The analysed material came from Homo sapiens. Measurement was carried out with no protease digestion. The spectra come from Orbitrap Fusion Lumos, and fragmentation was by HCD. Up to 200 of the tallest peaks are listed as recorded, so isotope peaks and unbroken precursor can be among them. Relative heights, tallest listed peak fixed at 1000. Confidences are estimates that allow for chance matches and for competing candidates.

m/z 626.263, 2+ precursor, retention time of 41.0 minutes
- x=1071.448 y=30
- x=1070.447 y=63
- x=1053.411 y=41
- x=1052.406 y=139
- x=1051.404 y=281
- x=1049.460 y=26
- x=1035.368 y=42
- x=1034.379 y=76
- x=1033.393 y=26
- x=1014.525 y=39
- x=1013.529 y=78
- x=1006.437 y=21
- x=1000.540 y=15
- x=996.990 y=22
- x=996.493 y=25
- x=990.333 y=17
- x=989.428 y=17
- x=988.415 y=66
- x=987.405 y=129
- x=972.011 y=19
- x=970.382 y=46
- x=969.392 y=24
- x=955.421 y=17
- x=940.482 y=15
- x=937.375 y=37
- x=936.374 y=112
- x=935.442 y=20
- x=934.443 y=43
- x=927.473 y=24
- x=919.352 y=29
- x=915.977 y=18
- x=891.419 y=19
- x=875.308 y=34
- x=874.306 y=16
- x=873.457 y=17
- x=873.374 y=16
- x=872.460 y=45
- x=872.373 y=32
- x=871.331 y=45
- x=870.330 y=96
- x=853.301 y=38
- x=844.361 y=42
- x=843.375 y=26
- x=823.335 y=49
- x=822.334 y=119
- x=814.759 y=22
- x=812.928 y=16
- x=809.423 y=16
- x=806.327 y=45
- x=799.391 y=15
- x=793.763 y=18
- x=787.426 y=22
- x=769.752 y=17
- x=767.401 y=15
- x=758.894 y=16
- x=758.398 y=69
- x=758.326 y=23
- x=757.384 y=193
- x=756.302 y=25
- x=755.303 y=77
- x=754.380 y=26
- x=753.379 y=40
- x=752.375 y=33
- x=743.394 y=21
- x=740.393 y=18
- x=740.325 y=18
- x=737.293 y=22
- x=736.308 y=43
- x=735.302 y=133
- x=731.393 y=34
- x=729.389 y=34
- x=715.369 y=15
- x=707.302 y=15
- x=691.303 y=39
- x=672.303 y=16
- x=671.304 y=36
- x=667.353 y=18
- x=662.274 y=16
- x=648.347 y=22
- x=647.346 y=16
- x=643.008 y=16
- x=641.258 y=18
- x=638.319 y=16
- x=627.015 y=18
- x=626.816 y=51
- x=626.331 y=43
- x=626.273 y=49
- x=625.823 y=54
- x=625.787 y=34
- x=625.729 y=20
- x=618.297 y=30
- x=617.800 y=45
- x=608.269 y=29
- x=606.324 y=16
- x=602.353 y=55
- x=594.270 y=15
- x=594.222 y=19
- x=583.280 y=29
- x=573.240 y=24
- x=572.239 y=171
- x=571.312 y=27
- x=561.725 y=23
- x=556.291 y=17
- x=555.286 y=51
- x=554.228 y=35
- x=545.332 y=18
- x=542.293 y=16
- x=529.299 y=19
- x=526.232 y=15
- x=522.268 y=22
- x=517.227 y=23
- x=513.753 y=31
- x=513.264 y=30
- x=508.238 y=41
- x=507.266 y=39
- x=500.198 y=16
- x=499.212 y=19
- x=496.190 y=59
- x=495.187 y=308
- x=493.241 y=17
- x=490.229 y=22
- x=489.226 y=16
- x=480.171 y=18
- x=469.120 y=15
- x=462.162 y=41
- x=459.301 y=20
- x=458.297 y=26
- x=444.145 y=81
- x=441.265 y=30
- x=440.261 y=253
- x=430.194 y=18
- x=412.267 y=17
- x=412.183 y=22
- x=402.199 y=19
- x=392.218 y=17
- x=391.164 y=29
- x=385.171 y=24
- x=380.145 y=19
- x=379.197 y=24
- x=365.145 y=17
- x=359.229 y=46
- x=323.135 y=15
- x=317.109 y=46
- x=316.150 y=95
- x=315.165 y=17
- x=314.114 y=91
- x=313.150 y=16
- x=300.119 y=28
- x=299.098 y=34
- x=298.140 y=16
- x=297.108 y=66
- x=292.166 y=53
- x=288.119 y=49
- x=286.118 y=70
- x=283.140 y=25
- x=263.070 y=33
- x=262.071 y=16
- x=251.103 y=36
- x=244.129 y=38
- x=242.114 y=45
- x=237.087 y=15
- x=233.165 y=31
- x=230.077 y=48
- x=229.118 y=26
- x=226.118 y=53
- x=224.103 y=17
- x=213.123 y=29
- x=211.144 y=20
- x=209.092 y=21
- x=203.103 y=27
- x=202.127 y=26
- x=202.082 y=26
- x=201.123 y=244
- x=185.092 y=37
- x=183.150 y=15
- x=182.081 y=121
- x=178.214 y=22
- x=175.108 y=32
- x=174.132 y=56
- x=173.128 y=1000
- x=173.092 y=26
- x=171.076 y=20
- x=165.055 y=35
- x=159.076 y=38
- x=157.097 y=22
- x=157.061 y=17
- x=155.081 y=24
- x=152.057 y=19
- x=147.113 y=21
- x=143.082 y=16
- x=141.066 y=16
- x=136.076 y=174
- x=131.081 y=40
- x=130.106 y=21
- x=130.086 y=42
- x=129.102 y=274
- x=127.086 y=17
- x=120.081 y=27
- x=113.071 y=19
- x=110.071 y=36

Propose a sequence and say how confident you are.
1. SLDNSYKM[+15.9949]DY - secure, 99%

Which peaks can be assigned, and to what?
- a2, 173.128
- y8, 1051.404
- b2, 201.123
- immonium Y, 136.076
- y4, 572.239
- y8 M+1, 1052.406
- y5, 735.302
- y8-CH4SO, 987.405
- y1, 182.081
- y6, 822.334
- y7, 936.374
- b3, 316.150
- y3, 444.145
- y8-NH3, 1034.379
- y8-CH4SO M+1, 988.415
- y2, 297.108
- b9, 1070.447
- a2 M+1, 174.132
- internal YK, 292.166
- y6 M+1, 823.335
- internal DN, 230.077
- internal DNS, 317.109
- y5 M+1, 736.308
- y4-CH4SO, 508.238
- y8 M+2, 1053.411
- y7 M+1, 937.375
- y5-CH4SO, 671.304
- internal SY, 251.103
- y4-H2O, 554.228
- internal DNS-H2O, 299.098
- internal M[+15.9949]D, 263.070
- y7-CH4SO, 872.373
- b9 M+1, 1071.448
- internal KM[+15.9949]D, 391.164
- y7-NH3, 919.352
- internal LD, 229.118
- y8-H2O, 1033.393
- b2 M+1, 202.127
- internal NS, 202.082
- y4 M+1, 573.240
- internal SYK, 379.197
- b5, 517.227
- b4-H2O, 412.183
- b5-H2O, 499.212
- y3-CH4SO, 380.145
- b8-CH4SO, 891.419
- a4, 402.199
- internal DNSY, 480.171
- b4, 430.194
- internal NSY, 365.145
- b8, 955.421
- internal NSYK, 493.241
- b3-H2O, 298.140
- y5-CH4SO M+1, 672.303
- y7-CH4SO M+1, 873.374
- b6-H2O, 662.274
- b5-NH3, 500.198
- internal SYKM[+15.9949], 526.232

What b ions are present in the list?
b2, b3, b4, b5, b8 and b9.

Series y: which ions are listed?
y1, y2, y3, y4, y5, y6, y7 and y8.